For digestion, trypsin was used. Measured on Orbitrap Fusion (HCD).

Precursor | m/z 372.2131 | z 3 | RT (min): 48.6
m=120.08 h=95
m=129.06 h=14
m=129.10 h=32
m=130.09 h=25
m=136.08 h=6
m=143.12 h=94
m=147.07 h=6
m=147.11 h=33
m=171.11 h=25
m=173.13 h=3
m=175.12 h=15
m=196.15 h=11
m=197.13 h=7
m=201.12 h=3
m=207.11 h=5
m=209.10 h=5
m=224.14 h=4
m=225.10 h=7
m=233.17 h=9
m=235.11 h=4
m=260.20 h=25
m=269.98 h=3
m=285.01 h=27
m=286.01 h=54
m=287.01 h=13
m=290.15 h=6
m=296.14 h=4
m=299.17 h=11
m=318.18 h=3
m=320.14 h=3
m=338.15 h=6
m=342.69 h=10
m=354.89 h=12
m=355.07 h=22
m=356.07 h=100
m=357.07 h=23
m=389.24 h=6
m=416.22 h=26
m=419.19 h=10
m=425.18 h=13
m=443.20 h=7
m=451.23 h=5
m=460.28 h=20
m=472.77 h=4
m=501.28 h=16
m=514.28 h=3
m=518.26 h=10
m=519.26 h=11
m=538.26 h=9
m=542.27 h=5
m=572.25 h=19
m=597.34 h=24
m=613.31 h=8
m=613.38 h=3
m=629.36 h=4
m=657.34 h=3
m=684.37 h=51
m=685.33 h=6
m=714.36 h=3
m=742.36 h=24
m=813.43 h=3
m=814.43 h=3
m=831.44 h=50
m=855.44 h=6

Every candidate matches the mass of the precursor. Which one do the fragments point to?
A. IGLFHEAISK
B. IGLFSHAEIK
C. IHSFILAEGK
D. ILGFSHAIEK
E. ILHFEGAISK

IGLFSHAEIK, listed as B. Number of matched b and y ions: 8 for A, 14 for B, 2 for C, 10 for D and 2 for E.

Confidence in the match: 0.99
Assigned peaks:
mz,ion
120.08,imm. F
143.12,a2
684.37,y6
831.44,y7
147.11,y1
129.10,y1-H2O
416.22,y7++
171.11,b2
130.09,y1-NH3
260.20,y2
597.34,y5
460.28,y4
501.28,y9++
425.18,internal SHAE
299.17,y5++
342.69,y6++
225.10,internal SH
443.20,internal FSHA
389.24,y3
855.44,b8
338.15,internal HAE
207.11,internal FS-CO
451.23,internal HAEI
209.10,internal HA
296.14,internal SHA
472.77,y8++
235.11,internal FS
318.18,internal GLF
814.43,y7-H2O iso1
320.14,internal HAE-H2O
813.43,y7-H2O